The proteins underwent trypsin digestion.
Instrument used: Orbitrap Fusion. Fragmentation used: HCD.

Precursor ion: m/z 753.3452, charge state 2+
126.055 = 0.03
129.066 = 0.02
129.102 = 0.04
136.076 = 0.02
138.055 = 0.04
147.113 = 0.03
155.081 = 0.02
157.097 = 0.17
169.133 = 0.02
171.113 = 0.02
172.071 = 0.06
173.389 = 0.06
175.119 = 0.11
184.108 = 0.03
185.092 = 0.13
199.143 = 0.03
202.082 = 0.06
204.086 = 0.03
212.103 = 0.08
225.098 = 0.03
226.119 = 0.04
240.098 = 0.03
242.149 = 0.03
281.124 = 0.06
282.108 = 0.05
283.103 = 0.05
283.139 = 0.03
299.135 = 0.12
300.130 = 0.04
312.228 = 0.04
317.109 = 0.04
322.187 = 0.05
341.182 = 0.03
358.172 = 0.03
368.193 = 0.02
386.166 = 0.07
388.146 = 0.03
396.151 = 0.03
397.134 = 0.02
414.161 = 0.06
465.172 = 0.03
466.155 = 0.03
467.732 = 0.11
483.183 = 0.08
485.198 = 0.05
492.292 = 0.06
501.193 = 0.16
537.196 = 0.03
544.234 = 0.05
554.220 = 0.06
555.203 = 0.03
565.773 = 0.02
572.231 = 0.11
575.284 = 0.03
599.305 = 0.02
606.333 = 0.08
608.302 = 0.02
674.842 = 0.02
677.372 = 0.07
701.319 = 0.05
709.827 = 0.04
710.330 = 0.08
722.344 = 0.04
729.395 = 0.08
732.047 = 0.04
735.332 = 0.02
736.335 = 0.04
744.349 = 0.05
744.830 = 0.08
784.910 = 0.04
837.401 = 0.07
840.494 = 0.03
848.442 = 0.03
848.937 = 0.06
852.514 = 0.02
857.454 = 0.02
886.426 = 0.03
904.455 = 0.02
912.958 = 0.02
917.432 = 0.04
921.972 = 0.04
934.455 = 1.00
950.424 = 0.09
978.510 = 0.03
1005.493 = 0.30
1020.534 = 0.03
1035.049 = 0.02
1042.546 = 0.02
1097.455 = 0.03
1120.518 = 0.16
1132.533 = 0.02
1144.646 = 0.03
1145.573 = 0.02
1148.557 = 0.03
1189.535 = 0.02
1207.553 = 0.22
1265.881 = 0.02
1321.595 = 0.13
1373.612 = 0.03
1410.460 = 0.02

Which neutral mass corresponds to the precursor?
(m/z − 1.00728) × 2 = 1504.676 Da.

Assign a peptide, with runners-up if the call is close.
{"SPNSDAPC(cam)ANGIFR": "99%"}

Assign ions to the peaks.
157.097 a2, 171.113 internal GI, 172.071 internal NG, 175.119 y1, 184.108 internal PN-CO, 185.092 b2, 202.082 internal NS, 212.103 internal PN, 281.124 b3-H2O, 282.108 b3-NH3, 299.135 b3, 317.109 internal NSD, 322.187 y2, 358.172 a4, 386.166 b4, 388.146 internal NSDA, 414.161 internal PNSD, 467.732 y8++, 483.183 b5-H2O, 485.198 internal PNSDA, 492.292 y4, 501.193 b5, 544.234 a6, 554.220 b6-H2O, 555.203 b6-NH3, 572.231 b6, 606.333 y5, 677.372 y6, 701.319 y13-NH3++, 709.827 y13++, 744.830 p-NH3++, 837.401 y7, 917.432 y8-NH3, 934.455 y8, 1005.493 y9, 1120.518 y10, 1189.535 y11-H2O, 1207.553 y11, 1321.595 y12

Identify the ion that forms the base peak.
That's y8 at m/z 934.455, in other words the last 8 residues (PCANGIFR), charge 1+.

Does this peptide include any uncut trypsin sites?
None.

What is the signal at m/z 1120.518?
The ion observed at m/z 1120.518 is y10. It represents the last 10 residues (DAPCANGIFR), charge 1+.